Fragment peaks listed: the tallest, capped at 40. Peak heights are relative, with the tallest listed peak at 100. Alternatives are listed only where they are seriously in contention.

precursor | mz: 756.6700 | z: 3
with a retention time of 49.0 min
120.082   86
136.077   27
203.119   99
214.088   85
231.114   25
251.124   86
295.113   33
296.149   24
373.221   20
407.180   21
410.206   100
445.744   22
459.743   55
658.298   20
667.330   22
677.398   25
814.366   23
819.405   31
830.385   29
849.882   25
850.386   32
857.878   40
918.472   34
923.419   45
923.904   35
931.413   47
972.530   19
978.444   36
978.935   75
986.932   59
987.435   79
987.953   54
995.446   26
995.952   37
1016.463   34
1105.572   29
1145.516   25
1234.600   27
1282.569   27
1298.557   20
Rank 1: FM[Oxidation]QFSSLEHEGEYYMTPR
ID confidence: 98%
Mods: oxidation on M2; Chemical formula: C101H142N24O32S2; Monoisotopic mass: 2266.9663 Da; Error: +9.6 ppm; Backbone bonds with an ion: 9 of 17; Protein match: Calcium uptake protein 2, mitochondrial (MICU2, Q8IYU8); Neutral mass: 2266.988 Da; Stretches of unproven order: F1-M2, S5-E8, G11-E12, Y14-M15, T16-R18
Peak identities:
* 373.221 = y3
* 667.330 = y5
* 830.385 = y6
* 1016.463 = y8
* 1145.516 = y9
* 1282.569 = y10
* 849.882 = y14++
* 923.419 = y15++
* 987.435 = y16++
* 295.113 = b2
* 407.180 = y6-NH3++
* 978.444 = y16-H2O++
* 978.935 = y16-NH3++
* 231.114 = b2-CH4SO
* 120.082 = immonium F
* 136.077 = immonium Y
* 850.386 = y14++ M+1

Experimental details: Sample origin: Homo sapiens. Digestion was done with trypsin. Fragmentation type: HCD.